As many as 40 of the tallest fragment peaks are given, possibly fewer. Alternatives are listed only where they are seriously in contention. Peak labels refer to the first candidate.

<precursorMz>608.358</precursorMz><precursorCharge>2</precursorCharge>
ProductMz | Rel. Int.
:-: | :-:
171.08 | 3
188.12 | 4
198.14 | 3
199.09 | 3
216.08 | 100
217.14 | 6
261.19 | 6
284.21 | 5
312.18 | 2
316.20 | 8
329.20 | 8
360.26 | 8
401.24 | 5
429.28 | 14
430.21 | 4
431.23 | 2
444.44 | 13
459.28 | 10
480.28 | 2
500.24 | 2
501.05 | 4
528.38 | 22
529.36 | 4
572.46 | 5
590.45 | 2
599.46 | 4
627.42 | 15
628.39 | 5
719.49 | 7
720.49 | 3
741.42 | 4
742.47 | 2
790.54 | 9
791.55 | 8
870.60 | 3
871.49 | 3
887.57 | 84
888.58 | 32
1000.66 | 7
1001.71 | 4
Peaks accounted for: 216.08 b2, 887.57 y8, 888.58 y8 iso1, 627.42 b6-NH3, 444.44 y8++, 459.28 y4, 790.54 y7, 360.26 y3, 329.20 b3, 719.49 y6, 1000.66 y9, 261.19 y2, 628.39 b6-NH3 iso1, 572.46 y5, 599.46 precursor-H2O++, 188.12 a2, 1001.71 y9 iso1, 501.05 y9++, 720.49 y6 iso1, 198.14 b2-H2O, 870.60 y8-NH3, 312.18 b3-NH3, 480.28 b5-NH3
Peptide call: TNIPAFIVVNK, 0.99
Order not shown by the fragments: T1-N2, N10-K11

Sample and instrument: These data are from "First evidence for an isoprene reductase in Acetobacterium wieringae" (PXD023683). The sample: organism: enrichment culture (Acetobacterium wieringae and Comamonas sp.); material: cells; medium: H2/bicarbonate minimal medium; treatment: isoprene; time: 10 days. Digested with trypsin. Acquisition: HCD on Orbitrap Fusion Lumos. Fragment tolerance: 0.5 m/z.